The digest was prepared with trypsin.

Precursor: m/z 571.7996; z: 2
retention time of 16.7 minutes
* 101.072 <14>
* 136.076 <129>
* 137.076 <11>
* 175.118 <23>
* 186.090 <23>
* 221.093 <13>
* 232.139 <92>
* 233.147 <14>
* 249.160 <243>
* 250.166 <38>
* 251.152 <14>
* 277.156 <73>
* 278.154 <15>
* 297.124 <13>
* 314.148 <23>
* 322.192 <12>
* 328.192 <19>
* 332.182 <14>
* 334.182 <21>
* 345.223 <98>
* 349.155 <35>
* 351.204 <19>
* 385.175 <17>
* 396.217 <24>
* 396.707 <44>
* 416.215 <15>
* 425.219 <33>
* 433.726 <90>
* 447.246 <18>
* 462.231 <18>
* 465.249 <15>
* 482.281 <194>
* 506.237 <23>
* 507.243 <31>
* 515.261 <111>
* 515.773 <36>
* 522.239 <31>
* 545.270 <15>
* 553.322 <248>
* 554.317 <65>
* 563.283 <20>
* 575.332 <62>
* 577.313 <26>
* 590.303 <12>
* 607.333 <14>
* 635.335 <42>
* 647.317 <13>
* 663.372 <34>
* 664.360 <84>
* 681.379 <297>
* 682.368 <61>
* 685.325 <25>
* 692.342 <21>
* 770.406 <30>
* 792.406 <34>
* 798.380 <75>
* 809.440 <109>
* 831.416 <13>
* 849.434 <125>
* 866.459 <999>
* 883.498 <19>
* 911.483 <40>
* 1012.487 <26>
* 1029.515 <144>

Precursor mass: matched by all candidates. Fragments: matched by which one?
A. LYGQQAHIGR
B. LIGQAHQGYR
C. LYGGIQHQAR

LYGQQAHIGR, choice A. Ion matches (b and y): 17 for A, 3 for B and 8 for C.

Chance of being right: 99%
Fragment assignments:
m/z 175.118: y1
m/z 232.139: y2
m/z 345.223: y3
m/z 482.281: y4
m/z 553.322: y5
m/z 681.379: y6
m/z 809.440: y7
m/z 866.459: y8
m/z 433.726: y8(2+)
m/z 1029.515: y9
m/z 515.261: y9(2+)
m/z 277.156: b2
m/z 334.182: b3
m/z 462.231: b4
m/z 590.303: b5
m/z 798.380: b7
m/z 911.483: b8
m/z 328.192: y3-NH3
m/z 465.249: y4-NH3
m/z 664.360: y6-NH3
m/z 792.406: y7-NH3
m/z 396.707: y7-NH3(2+)
m/z 849.434: y8-NH3
m/z 425.219: y8-NH3(2+)
m/z 1012.487: y9-NH3
m/z 447.246: b8-H2O(2+)
m/z 249.160: a2
m/z 563.283: precursor-NH3(2+)
m/z 186.090: int. GQ
m/z 221.093: int. YG
m/z 251.152: int. HI
m/z 314.148: int. GQQ
m/z 322.192: int. AHI
m/z 349.155: int. YGQ
m/z 101.072: imm(Q)
m/z 136.076: imm(Y)
m/z 233.147: y2 isotope
m/z 250.166: a2 isotope
m/z 278.154: b2 isotope
m/z 554.317: y5 isotope